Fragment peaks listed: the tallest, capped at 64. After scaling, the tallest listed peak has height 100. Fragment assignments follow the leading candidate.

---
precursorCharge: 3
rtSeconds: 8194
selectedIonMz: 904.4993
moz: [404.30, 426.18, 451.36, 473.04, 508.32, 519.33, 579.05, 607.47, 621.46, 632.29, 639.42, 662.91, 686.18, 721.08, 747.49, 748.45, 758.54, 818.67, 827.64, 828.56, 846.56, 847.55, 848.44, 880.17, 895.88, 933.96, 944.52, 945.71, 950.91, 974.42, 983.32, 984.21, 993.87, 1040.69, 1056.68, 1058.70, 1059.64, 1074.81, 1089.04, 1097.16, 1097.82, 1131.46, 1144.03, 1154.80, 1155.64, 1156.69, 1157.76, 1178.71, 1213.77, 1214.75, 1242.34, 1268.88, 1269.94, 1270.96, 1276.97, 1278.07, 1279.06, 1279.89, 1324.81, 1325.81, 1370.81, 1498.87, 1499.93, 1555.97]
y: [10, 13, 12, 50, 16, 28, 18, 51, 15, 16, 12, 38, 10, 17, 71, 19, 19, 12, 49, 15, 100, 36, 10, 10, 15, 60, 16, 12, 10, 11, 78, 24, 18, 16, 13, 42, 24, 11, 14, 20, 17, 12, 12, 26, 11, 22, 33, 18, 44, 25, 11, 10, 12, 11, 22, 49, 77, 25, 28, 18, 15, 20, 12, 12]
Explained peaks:
846.56  b(5)
983.32  y(14)^2+
747.49  b(4)
933.96  y(13)^2+
607.47  y(7)^2+
473.04  y(4)^2+
827.64  y(11)^2+
1213.77  y(7)
1058.70  b(7)
847.55  b(5) isotope
1157.76  b(8)
519.33  b(2)
1324.81  y(8)-NH3
1154.80  y(17)^2+
1214.75  y(7) isotope
1059.64  y(5)
1156.69  y(6)
1498.87  b(11)
1097.16  y(16)^2+
748.45  b(4) isotope
758.54  y(3)
1325.81  y(8)-NH3 isotope
579.05  y(6)^2+
721.08  y(9)^2+
1040.69  y(15)^2+ or b(7)-H2O
944.52  y(4)
1370.81  b(10)
1499.93  b(11) isotope
1131.46  b(17)^2+
1555.97  b(12)
945.71  y(4) isotope
451.36  y(1)
1074.81  b(16)^2+
686.18  b(10)^2+
404.30  b(1)
First choice: [TMTpro]-VDIDVPDVNVQGPDWH[Carbamidomethyl]LK[TMTpro]
Confidence in the match: leaning
Competing matches: nothing close
Precursor neutral mass: 2710.476 Da

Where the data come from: The sample was taken from Homo sapiens. Experimental condition: strain: HEK293A; material: cells; extract: streptavidin pulldown of biotinylated proteins; multiplexed conditions: Galphaq(Q209L)-TurboID, Galphaq(wild type)-TurboID, TurboID-CaaX control. Protease for the digest: trypsin. Acquisition: CID on Orbitrap Fusion. Fragment m/z values are accurate only to about 0.5.